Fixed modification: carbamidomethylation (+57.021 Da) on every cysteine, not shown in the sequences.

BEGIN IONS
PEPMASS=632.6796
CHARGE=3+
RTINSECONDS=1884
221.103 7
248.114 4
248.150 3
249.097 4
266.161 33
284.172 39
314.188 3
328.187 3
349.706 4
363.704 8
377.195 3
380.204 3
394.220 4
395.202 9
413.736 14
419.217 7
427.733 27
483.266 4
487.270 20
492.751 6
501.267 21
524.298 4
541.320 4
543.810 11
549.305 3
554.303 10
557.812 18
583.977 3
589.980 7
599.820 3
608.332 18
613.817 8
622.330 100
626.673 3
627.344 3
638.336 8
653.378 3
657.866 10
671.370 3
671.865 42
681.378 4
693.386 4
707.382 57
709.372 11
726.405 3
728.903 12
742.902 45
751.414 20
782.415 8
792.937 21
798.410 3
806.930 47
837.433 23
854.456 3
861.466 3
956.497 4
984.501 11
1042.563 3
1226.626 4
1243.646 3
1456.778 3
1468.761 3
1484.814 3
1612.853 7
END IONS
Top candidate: RRVENAQFLEVAAQHK, 99%
Modified residues: none | Formula: C82H134N28O24 | Backbone bonds with an ion: 11 of 15 | Order taken from the database: R1-E4, H15-K16
Peak annotations: y2 284.172; y4 483.266; y5 554.303; y6 653.378; y7 782.415; y9 1042.563; b4 541.320; b5 2+ 328.187; b6 726.405; b6 2+ 363.704; b7 854.456; b7 2+ 427.733; b8 2+ 501.267; b9 2+ 557.812; b10 1243.646; b10 2+ 622.330; b11 2+ 671.865; b12 2+ 707.382; b13 2+ 742.902; b14 1612.853; b14 2+ 806.930; y2-H2O 266.161; y3-H2O 394.220; y3-NH3 395.202; b4-NH3 524.298; b5-NH3 638.336; b6-NH3 709.372; b7-NH3 837.433; b7-NH3 2+ 419.217; b8-NH3 984.501; b8-NH3 2+ 492.751; b10-NH3 1226.626; b10-NH3 2+ 613.817; b14-NH3 2+ 798.410; prec-H2O 3+ 626.673

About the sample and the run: The sample was obtained from Leishmania mexicana MHOM/GT/2001/U1103. Proteins were cut into peptides with trypsin. MS2 spectra: HCD, acquired on Q Exactive.